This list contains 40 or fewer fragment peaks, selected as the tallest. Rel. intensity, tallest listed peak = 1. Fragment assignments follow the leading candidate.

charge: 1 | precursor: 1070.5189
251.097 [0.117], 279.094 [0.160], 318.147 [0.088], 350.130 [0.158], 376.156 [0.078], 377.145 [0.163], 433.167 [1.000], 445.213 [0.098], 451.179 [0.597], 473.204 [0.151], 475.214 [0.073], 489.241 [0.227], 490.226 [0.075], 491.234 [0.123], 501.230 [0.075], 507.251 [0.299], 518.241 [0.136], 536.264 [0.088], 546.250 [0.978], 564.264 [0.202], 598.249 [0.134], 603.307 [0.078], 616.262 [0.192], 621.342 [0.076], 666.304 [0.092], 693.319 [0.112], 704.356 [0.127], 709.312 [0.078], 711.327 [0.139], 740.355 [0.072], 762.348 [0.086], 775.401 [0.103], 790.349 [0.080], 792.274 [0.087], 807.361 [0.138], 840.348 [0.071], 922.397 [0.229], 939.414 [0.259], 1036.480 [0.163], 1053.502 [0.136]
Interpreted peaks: 507.251: y4; 279.094: b2; 350.130: b3; 451.179: b4; 564.264: b5; 711.327: b6; 939.414: b8; 489.241: y4-H2O; 490.226: y4-NH3; 603.307: y5-NH3; 704.356: y6-NH3; 775.401: y7-NH3; 433.167: b4-H2O; 546.250: b5-H2O; 693.319: b6-H2O; 807.361: b7-H2O; 922.397: b8-NH3; 251.097: a2; 536.264: a5; 376.156: internal FNN
Matches: {"DYATIFNNL": "almost certain, 99%"}
Elemental formula: C49H71N11O16; Calculated monoisotopic mass: 1069.5080 Da; From protein: ATP-binding cassette sub-family C member 5 (ABCC5, O15440); Residues: 776-784; Taxon: Homo sapiens; Precursor neutral mass: 1069.512 Da

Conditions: The sample derives from Homo sapiens. Experimental condition: material: pleural effusion cells; clinical group: epithelioid malignant pleural mesothelioma; extract: HLA class I peptides (W6/32 immunoprecipitation). No protease digestion was performed before the peptides were measured. Instrument used: Bruker Daltonics timsTOF series.